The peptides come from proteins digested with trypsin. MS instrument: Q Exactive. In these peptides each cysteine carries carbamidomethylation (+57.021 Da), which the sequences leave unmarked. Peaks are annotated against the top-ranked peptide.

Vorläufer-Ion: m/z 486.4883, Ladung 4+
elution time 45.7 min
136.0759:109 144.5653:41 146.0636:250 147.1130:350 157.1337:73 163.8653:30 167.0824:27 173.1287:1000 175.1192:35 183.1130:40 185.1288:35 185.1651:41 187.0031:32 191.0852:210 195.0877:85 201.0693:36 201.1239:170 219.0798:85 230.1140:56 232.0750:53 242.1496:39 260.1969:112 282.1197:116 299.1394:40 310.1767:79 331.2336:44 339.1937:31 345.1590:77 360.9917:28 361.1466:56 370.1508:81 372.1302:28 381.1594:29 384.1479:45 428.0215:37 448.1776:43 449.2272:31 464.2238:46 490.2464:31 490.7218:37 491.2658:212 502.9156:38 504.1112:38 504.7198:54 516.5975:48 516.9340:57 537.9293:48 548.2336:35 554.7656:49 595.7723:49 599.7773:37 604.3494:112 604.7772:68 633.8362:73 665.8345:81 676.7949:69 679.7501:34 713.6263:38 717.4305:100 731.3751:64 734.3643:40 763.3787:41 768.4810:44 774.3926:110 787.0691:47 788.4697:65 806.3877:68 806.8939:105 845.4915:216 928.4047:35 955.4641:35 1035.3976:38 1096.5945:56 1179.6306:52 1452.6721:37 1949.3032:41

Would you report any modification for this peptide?
Yes, it carries oxidation on M8.

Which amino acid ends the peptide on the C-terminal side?
Lysine, K.

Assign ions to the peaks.
y1 +K = 147.1130, y2 +L = 260.1969, y3 +A = 331.2336, y4 +C = 491.2658, y5 +I = 604.3494, y6 +L = 717.4305, y7 +A = 788.4697, y8 +G = 845.4915, y11 +GGH = 1096.5945, y13(2+) +SM(+15.99) = 665.8345, y14(2+) +H = 734.3643, y16(2+) +SG = 806.3877, y16(3+) = 537.9293, b2 +MS = 219.0798, b15 = 1452.6721, y12-CH4SO = 1179.6306, y13-CH4SO(2+) = 633.8362, y16-CH4SO(2+) = 774.3926, b2-H2O = 201.0693, a2 = 191.0852, int. GAL = 242.1496, int. SGH = 282.1197, int. ICA = 345.1590, y16(2+) M+1 = 806.8939

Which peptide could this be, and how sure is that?
MSISGHSM(+15.99)GGHGALICALK, probability 99%

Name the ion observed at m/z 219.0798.
The ion observed at m/z 219.0798 is b2. It represents the first 2 residues (MS), charge 1+.

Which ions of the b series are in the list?
b2 and b15.

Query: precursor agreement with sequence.
Calculation gives m/z 486.4879, hence an error of +0.9 ppm.